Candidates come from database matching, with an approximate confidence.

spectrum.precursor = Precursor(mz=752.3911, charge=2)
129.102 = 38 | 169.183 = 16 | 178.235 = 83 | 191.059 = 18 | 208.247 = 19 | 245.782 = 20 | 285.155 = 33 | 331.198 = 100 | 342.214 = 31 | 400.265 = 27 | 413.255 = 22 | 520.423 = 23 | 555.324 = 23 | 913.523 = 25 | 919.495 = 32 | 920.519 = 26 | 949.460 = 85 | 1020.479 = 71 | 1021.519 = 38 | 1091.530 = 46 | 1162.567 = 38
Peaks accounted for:
331.198: y3
949.460: y11
1091.530: y13
1162.567: y14
129.102: y1-18
285.155: AAAA internal
342.214: b4
555.324: b7
413.255: b5
Best match: KAAAAAASASAASGSPSK, probability 0.90
PTMs: none; Calculated mass: 1502.7689 Da; Error: -0.8 ppm; Intensity explained: 51%; Cleavages seen: 4 of 17; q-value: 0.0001; Source protein: Histone H1C-like (LOC113507344, A0A7E5X0Q8); Organism: Trichoplusia ni; Observed mass: 1502.768 Da; Order taken from the database: K1-A4, S8-S15, P16-K18

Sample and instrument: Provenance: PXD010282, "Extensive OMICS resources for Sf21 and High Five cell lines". The study's record names Spodoptera frugiperda and Trichoplusia ni. Conditions of this sample: strain: High Five; material: cells; extract: tryptic peptides, high pH reversed-phase prefractionated; method: MaxQuant Andromeda peak list, HCD FTMS. Proteins were proteolysed with trypsin. Peaks come from MaxQuant's processed lists, in which most multiply charged fragments are given as 1+.